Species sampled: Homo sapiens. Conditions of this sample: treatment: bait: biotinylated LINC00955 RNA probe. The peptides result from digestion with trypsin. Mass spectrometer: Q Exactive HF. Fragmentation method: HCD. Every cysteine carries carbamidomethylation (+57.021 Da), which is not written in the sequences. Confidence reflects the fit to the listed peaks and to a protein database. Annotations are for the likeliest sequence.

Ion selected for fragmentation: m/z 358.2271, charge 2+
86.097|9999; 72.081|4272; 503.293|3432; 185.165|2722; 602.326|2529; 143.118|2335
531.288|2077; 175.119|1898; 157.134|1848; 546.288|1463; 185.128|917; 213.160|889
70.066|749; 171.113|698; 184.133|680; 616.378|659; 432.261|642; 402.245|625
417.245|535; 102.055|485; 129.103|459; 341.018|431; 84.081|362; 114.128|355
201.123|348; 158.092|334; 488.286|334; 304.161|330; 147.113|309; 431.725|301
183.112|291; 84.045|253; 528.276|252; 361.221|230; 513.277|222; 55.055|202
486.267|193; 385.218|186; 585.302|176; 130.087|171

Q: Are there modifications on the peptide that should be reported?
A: Modifications to report: none.

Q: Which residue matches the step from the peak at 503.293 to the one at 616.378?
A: It works out to 113.085, which fits leucine or isoleucine (L/I) (residue mass 113.084).

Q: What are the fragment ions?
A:
ion	m/z
immonium V	72.081
immonium L/I	86.097
internal-LA-CO	157.134
y1-NH3	158.092
y1	175.119
internal-LA	185.128
a2	185.165
b2	213.160
y3	361.221
y4	432.261
y5-NH3	486.267
y5	503.293
y6	616.378

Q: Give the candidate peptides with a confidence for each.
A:
#1 VLAASVR, 99%